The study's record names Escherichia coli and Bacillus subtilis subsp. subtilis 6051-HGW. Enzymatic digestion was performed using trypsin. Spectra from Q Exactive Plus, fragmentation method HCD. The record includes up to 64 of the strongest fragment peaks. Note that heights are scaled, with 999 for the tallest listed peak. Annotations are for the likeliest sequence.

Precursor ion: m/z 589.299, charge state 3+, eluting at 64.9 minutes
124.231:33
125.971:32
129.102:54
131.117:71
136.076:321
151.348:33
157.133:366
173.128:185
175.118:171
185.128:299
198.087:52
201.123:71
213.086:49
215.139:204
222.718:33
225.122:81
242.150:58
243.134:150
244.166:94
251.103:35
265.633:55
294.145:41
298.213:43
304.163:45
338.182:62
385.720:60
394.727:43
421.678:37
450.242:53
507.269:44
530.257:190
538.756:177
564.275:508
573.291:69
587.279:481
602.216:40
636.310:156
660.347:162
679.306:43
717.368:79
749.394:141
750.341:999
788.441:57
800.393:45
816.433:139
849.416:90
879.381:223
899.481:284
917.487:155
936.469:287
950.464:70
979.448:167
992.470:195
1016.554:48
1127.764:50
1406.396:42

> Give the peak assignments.
175.118 is y1 +R, 304.163 is y2 +E, 530.257 is y4 +PE, 265.633 is y4²⁺, 587.279 is y5 +G, 294.145 is y5²⁺, 750.341 is y6 +Y, 849.416 is y7 +V, 950.464 is y8 +T, 660.347 is b5, 717.368 is b6 +G, 816.433 is b7 +V, 917.487 is b8 +T, 1016.554 is b9 +V, 899.481 is b8-H2O, 450.242 is b8-H2O²⁺, 788.441 is a7, 173.128 is int. VT-CO, 201.123 is int. VT, 242.150 is int. QL, 136.076 is imm Y

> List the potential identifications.
FRQLDGVTVYGPEER (secure, 99%)
Likely also present: ALLEADPEYR/2 at m/z 588.80, with 185.128 is b2, 298.213 is b3, 338.182 is y2, 564.275 is y4, 679.306 is y5, 879.381 is y7, 992.470 is y8